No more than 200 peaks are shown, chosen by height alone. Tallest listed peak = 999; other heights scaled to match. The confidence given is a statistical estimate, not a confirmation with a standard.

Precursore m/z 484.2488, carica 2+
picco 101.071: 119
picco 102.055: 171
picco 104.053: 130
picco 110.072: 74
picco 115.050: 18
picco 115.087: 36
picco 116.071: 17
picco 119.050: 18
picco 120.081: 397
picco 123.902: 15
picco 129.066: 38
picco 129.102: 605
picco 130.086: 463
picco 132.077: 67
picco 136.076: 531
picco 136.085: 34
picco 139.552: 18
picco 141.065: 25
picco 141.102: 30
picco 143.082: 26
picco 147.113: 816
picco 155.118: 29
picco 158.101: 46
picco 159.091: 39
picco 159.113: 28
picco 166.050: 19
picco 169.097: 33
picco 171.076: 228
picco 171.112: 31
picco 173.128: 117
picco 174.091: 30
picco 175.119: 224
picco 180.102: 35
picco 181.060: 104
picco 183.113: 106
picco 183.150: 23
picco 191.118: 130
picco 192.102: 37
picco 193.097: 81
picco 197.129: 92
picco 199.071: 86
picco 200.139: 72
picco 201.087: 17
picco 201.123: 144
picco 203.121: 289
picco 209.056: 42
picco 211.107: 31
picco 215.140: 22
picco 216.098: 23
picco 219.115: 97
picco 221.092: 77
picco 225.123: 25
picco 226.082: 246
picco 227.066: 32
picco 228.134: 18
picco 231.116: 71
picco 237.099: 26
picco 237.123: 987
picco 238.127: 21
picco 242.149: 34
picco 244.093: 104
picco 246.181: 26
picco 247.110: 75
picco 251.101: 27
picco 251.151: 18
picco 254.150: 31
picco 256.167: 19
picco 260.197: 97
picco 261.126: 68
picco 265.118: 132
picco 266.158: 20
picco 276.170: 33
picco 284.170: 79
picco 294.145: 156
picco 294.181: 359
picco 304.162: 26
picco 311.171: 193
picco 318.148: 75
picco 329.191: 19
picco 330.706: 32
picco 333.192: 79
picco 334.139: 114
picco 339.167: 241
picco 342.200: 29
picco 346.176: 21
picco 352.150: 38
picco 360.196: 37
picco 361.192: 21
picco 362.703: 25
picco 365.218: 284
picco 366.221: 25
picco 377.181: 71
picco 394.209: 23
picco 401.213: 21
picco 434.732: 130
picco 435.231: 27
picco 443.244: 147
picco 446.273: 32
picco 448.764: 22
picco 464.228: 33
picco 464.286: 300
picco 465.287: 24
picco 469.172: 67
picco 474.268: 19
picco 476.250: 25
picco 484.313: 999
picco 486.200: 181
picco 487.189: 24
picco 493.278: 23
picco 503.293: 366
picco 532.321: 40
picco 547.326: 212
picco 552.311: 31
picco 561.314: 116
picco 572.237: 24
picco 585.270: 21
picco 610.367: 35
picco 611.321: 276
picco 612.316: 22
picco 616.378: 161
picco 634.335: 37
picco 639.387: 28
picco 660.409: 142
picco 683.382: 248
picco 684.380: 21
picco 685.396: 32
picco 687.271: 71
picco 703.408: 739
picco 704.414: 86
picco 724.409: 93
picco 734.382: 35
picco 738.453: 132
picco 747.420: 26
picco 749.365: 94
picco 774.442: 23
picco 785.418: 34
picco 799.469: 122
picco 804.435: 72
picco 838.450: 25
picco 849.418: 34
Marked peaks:
  147.113 y1+
  294.181 y2+
  365.218 y3+
  464.286 y4+
  611.321 y5+
  724.409 y6+
  362.703 y6++
  838.450 y7+
  244.093 b2+
  129.102 y1-H2O+
  130.086 y1-NH3+
  276.170 y2-H2O+
  446.273 y4-H2O+
  547.326 y5-CH4SO+
  660.409 y6-CH4SO+
  330.706 y6-CH4SO++
  226.082 b2-H2O+
  227.066 b2-NH3+
  339.167 b3-H2O+
  486.200 b4-H2O+
  487.189 b4-NH3+
  585.270 b5-H2O+
  102.055 a1+
  216.098 a2+
  318.148 internal M(ox)VA
  360.196 internal IM(ox)V
  104.053 immonium M
  120.081 immonium F
  366.221 y3+ 13C
  465.287 y4+ 13C
Candidate sequences:
  ENIM(ox)VAFK (0.99)
Modified residues: oxidation on M4; Mass error: -1.5 ppm; Explained intensity: 35%; Cleavages seen: 7 of 7; Source protein: Aquaporin-4 (AQP4, P55087); Position in protein: 20-27; Observed mass: 966.483 Da

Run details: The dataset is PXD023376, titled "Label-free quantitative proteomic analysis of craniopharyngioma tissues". The sample was obtained from Homo sapiens. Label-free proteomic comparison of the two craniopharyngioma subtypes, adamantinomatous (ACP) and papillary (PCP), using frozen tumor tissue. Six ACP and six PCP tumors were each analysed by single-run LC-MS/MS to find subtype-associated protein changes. Frozen tumor tissue digested with trypsin; label-free nanoLC-MS/MS on Ultimate 3000 RSLC with EASY-Spray C18 50 cm column coupled to Q Exactive Plus, data-dependent top-15 HCD acquisition. Sample details: material: tumor tissue; clinical group: adamantinomatous craniopharyngioma. Protein cleavage by trypsin. Recorded with HCD fragmentation (instrument: Q Exactive Plus).